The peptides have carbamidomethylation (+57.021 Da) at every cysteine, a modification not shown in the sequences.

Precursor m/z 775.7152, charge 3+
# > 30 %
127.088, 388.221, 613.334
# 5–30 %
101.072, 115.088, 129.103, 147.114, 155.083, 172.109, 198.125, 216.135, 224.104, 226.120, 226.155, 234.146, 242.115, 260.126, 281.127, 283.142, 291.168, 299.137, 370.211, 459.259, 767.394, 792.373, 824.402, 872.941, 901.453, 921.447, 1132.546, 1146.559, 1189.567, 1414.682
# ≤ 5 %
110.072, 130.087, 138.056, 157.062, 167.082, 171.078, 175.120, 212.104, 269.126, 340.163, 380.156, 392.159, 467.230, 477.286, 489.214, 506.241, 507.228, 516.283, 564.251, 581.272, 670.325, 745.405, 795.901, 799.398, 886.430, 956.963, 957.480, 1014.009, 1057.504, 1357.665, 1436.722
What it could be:
* GPSGPQGPGGPPGPKGNSGEPGAPGSK - 99%
Modifications: none
Formula: C98H153N31O35
Source protein: Collagen alpha-1(I) chain (COL1A1, P02452)
Taxon: Homo sapiens
Precursor neutral mass: 2324.124 Da
Stretches of unproven order: G1-P2, P5-Q6, P8-G9, P12-K15, G16-N17, G19-E20
Identified fragments: 388.221: y4, 613.334: y7, 127.088: a2, 155.083: b2, 129.103: y1-H2O, 242.115: b3, 901.453: y21++, 226.120: internal-PQ, 872.941: y20++, 370.211: y4-H2O, 234.146: y2, 224.104: b3-H2O, 767.394: y17++, 291.168: y3, 283.142: internal-GPQ, 281.127: b4-H2O, 216.135: y2-H2O, 147.114: y1, 226.155: internal-PK, 299.137: b4, 101.072: immonium Q, 792.373: b10, 198.125: internal-PQ-CO, 459.259: y5, 212.104: internal-GPG, 130.087: y1-NH3, 1057.504: y12, 1014.009: y23++, 477.286: internal-PPGPK, 516.283: y6, 506.241: b6-H2O, 886.430: y10, 799.398: y9, 1436.722: y16, 340.163: internal-GPQG, 507.228: b6-NH3, 467.230: internal-PSGPQ, 956.963: y22-NH3++, 795.901: y18++, 581.272: b7, 269.126: internal-GPGG, 564.251: b7-NH3

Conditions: Species of origin: Homo sapiens. Cell supernatant (secreted proteins) digested for bottom-up label-free proteomics; data-dependent LC-MS/MS on a Q Exactive Orbitrap; MaxQuant identification and label-free quantification. Recorded for this sample: strain: normal human dermal fibroblasts (primary); material: cell culture supernatant (secreted proteins); treatment: untreated control; method: label-free DDA, Q Exactive. Digestion of the proteins employed trypsin. The fragmentation method was HCD.